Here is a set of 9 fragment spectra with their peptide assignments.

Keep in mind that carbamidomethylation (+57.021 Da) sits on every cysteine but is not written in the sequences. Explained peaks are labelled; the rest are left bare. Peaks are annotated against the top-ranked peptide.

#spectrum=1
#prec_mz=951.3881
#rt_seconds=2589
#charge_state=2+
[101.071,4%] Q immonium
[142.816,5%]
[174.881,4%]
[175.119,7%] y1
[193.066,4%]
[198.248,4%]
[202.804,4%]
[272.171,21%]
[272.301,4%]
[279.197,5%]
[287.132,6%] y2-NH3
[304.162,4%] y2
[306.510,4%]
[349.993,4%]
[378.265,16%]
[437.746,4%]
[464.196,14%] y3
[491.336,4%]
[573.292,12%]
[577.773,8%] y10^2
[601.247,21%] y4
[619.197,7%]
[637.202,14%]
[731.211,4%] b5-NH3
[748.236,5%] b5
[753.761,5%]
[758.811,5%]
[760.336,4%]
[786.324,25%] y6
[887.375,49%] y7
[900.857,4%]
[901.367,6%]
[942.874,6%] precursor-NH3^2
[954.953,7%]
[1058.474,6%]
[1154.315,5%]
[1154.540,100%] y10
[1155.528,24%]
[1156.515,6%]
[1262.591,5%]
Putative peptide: [+42.0106]-QCECQPGITGQHCER, 0.99
Monoisotopic mass: 1900.7615 Da
Precursor mass error: +0.1 ppm

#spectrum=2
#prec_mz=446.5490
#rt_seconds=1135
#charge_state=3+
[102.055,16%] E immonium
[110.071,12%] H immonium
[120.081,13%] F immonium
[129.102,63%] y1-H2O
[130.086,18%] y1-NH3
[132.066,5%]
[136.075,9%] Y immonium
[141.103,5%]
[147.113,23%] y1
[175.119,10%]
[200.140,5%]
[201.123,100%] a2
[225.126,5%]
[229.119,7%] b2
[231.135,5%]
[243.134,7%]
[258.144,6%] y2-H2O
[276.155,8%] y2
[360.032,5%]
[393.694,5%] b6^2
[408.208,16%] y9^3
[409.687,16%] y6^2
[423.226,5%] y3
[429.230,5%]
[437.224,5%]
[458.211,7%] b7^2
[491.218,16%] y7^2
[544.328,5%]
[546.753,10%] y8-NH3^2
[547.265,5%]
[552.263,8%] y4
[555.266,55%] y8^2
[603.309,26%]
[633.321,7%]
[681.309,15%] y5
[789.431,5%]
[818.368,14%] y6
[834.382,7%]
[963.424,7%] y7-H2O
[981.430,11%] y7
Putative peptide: N[+0.9840]IKYHEEFEK, 0.99
Monoisotopic mass: 1336.6299 Da
Precursor mass error: -3.6 ppm

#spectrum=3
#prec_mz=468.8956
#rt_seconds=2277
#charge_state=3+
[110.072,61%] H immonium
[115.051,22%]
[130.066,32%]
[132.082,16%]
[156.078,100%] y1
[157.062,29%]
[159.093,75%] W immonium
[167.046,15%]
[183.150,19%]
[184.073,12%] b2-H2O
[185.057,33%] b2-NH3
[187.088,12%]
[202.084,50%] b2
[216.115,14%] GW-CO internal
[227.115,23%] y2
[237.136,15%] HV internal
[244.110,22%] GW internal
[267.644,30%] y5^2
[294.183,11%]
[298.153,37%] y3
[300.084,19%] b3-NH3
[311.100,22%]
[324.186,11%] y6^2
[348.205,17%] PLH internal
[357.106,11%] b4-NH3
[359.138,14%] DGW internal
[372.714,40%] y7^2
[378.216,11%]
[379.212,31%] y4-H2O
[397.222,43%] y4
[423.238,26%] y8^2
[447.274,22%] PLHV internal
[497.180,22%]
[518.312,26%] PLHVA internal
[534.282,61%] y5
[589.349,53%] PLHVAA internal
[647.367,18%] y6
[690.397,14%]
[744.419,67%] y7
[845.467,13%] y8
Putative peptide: SNDGWTPLHVAAH, 0.99
Monoisotopic mass: 1403.6582 Da
Precursor mass error: +4.8 ppm

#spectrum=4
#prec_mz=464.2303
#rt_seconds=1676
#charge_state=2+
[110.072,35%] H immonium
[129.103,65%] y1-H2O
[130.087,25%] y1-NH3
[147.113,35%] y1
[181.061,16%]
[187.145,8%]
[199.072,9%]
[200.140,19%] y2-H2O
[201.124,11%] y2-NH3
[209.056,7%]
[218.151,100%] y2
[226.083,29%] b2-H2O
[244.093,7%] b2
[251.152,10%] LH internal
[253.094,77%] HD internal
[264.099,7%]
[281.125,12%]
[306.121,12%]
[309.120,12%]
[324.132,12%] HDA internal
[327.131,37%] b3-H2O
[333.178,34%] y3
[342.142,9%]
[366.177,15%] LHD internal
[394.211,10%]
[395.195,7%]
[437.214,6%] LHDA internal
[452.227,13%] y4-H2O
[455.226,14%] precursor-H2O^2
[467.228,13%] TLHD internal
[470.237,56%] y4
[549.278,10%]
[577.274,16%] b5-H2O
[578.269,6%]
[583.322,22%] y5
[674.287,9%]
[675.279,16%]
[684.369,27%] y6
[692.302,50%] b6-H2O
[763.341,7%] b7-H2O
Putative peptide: ENTLHDAK, 0.99
Monoisotopic mass: 926.4458 Da
Precursor mass error: +0.3 ppm

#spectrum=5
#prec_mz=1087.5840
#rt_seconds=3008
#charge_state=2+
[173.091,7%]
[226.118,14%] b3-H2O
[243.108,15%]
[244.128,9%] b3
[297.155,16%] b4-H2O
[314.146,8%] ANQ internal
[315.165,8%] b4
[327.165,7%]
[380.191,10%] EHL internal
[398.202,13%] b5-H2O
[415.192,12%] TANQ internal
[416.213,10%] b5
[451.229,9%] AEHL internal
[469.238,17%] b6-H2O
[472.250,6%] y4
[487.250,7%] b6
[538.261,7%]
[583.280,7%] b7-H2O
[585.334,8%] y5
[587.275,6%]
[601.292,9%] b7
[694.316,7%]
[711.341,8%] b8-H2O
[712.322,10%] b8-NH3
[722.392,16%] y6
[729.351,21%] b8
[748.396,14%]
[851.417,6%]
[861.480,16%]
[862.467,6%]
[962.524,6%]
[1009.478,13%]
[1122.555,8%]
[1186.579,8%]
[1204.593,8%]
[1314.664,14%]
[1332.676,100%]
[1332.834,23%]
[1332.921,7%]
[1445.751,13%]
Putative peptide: AATATANQIPIISAEHLTSHK, 0.90
Monoisotopic mass: 2173.1491 Da
Precursor mass error: +2.0 ppm

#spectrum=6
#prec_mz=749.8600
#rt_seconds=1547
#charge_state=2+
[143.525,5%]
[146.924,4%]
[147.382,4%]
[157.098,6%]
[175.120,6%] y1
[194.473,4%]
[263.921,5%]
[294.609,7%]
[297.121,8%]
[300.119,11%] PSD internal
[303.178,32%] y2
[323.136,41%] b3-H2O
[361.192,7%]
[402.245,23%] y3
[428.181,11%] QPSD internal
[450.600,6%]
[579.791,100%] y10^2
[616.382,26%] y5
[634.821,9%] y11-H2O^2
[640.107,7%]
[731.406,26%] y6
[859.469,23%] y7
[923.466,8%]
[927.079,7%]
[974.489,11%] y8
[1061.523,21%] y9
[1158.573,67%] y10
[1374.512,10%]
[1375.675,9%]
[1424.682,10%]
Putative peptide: [-17.0265]-QTQPSDQDTLVQR, 0.99
Monoisotopic mass: 1497.7059 Da
Precursor mass error: -0.3 ppm

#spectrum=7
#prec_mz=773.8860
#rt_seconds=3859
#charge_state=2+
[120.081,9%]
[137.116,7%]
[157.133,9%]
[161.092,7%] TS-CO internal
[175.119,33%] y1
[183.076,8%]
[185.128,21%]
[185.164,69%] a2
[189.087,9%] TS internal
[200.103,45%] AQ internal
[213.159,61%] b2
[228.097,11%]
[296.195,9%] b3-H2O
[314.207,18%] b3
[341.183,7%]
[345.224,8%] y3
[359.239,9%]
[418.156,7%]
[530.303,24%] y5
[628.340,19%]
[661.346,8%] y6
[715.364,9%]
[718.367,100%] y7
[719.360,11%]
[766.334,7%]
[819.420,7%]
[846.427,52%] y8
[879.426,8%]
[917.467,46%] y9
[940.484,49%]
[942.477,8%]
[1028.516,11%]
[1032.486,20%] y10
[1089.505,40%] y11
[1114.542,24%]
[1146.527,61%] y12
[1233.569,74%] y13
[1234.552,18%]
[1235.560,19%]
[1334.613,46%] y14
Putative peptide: VLTSGGDAQGMNAAVR, 0.99
Monoisotopic mass: 1545.7569 Da
Precursor mass error: +0.3 ppm

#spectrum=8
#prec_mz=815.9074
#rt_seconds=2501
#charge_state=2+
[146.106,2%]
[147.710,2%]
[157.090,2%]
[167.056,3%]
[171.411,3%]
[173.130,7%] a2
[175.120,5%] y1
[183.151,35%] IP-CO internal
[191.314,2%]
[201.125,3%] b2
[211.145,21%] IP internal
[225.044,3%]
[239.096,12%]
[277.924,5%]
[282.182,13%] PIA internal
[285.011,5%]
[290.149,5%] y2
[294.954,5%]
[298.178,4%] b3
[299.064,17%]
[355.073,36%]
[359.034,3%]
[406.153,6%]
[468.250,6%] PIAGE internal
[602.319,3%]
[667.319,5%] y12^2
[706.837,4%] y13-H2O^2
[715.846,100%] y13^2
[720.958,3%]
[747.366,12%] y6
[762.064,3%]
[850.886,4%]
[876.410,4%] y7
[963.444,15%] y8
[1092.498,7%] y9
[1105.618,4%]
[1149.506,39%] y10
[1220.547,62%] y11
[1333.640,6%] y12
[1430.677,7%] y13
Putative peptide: SIPIAGESESLQEDR, 0.99
Monoisotopic mass: 1629.7846 Da
Precursor mass error: +9.6 ppm

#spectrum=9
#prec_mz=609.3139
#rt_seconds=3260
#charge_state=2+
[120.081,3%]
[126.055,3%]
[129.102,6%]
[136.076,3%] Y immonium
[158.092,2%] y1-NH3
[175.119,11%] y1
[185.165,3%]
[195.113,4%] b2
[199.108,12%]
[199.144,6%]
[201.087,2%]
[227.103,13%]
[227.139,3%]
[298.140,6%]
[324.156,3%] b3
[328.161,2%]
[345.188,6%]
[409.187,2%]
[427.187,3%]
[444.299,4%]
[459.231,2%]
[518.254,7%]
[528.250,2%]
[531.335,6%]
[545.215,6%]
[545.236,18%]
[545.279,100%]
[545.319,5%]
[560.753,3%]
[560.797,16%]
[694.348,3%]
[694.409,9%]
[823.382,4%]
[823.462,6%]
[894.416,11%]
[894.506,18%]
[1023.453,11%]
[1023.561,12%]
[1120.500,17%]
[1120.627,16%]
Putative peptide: PPEAEYSGLVR, 0.90
Monoisotopic mass: 1216.6088 Da
Precursor mass error: +3.6 ppm

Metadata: The sample analysed here came from Homo sapiens. These are HCD spectra.